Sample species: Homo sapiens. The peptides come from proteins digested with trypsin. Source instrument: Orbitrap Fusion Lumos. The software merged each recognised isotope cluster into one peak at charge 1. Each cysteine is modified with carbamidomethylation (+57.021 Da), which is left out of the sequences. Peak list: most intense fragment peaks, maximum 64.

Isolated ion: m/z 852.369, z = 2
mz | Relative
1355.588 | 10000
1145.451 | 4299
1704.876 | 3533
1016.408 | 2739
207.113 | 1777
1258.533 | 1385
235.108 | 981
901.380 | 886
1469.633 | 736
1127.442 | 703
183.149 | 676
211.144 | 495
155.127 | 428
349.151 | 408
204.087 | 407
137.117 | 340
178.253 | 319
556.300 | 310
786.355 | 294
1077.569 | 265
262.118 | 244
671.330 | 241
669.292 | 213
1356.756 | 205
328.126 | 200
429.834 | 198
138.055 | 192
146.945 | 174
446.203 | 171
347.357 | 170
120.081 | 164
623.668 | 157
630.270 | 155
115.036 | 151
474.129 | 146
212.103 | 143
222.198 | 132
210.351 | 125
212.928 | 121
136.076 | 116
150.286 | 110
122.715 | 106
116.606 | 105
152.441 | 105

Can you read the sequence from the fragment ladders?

The precursor is at m/z 852.369, its charge is 2+, and its neutral mass is 1702.723 Da.

We read the y series from the C-terminus, starting from water plus a proton (19.018):
y1 155.127: +136.109 = K(+8.01)
y 556.300: +401.173 = a stretch of undetermined residues
y 671.330: +115.030 = D
y 786.355: +115.025 = D
y 901.380: +115.025 = D
y 1016.408: +115.028 = D
y 1145.451: +129.043 = E
y 1258.533: +113.082 = L/I
y 1355.588: +97.055 = P
y 1469.633: +114.045 = N
Last y -> MH+ (whole peptide): 234.10 = a gap that could be A + Y, or F + S, or H + P

We read the b series from the N-terminus, starting from a proton (1.007):
b2 235.108: +234.101 = a gap that could be A + Y, or F + S, or H + P
b3 349.151: +114.043 = N
b4 446.203: +97.052 = P

Reading, N- to C-terminus: [234.101]NPLEDDDD[401.173]K[Label:13C(6)15N(2)] (unresolved stretches are given as masses). Any L could be I.

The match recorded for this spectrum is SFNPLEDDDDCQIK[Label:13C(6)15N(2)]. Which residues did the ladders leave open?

234.101 = SF (calculated 234.100)
401.173 = C[Carbamidomethyl]QI (calculated 401.173)
Whole peptide: calculated 1702.724 Da, measured 1702.723.

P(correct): 99%
Marked peaks: y11 at 1355.588; y9 at 1145.451; y8 at 1016.408; a2 at 207.113; y10 at 1258.533; b2 at 235.108; y7 at 901.380; y12 at 1469.633; y9-H2O at 1127.442; int PL-CO at 183.149; int PL at 211.144; y1 at 155.127; b3 at 349.151; y1-H2O at 137.117; y4 at 556.300; y6 at 786.355; int FN at 262.118; y5 at 671.330; y11-H2O²⁺ at 669.292; b4 at 446.203; imm(F) at 120.081; int NP at 212.103